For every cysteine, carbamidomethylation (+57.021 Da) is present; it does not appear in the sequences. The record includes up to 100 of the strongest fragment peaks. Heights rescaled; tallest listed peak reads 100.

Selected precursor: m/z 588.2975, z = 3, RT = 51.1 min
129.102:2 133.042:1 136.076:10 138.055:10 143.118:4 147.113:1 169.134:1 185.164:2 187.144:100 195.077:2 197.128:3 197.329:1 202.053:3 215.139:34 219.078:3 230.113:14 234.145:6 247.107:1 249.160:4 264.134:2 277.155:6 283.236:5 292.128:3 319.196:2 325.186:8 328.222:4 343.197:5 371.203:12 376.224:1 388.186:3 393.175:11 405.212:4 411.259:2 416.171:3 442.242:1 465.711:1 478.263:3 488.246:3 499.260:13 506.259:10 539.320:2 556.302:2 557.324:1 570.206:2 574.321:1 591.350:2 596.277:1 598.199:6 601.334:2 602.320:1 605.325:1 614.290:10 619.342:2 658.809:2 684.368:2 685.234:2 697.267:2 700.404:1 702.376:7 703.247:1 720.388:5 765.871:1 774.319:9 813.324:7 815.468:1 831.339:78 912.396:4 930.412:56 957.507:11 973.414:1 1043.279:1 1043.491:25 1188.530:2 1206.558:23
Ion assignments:
mz,ion
187.144,a(2)
831.339,y(8)
930.412,y(9)
215.139,b(2)
1043.491,y(10)
1206.558,y(11)
230.113,TQ internal
499.260,y(5)
371.203,y(3)
393.175,TQY internal
136.076,imm Y
614.290,y(6)
506.259,LTQY internal
774.319,y(7)
325.186,LTQ-H2O internal
702.376,b(6)-H2O
813.324,y(8)-H2O
234.145,y(2)
277.155,YL internal
343.197,LTQ internal
720.388,b(6)
405.212,QYL internal
912.396,y(9)-H2O
249.160,YL-CO internal
328.222,b(3)
292.128,QY internal
197.128,b(2)-H2O
416.171,y(8)++
658.809,y(12)-H2O++
411.259,b(4)-H2O
539.320,b(5)-H2O
264.134,QY-CO internal
129.102,y(1)-H2O
1188.530,y(11)-H2O
376.224,YLV internal
147.113,y(1)
765.871,y(14)-H2O++
815.468,b(7)-H2O
442.242,y(4)
596.277,y(6)-H2O
557.324,b(5)
465.711,y(9)++
133.042,imm C(cam)
Matches:
* TLLTQYLVGCDGAHSK, 99%
Chemical formula: C76H123N21O25S; Theoretical neutral mass: 1761.8720 Da; Intensity explained: 85%; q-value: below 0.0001; Neutral mass: 1761.871 Da; Stretches of unproven order: T1-L2, T4-Q5

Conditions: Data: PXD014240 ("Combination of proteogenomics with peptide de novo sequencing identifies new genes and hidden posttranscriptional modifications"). Source species: Sordaria macrospora. The protease used was trypsin.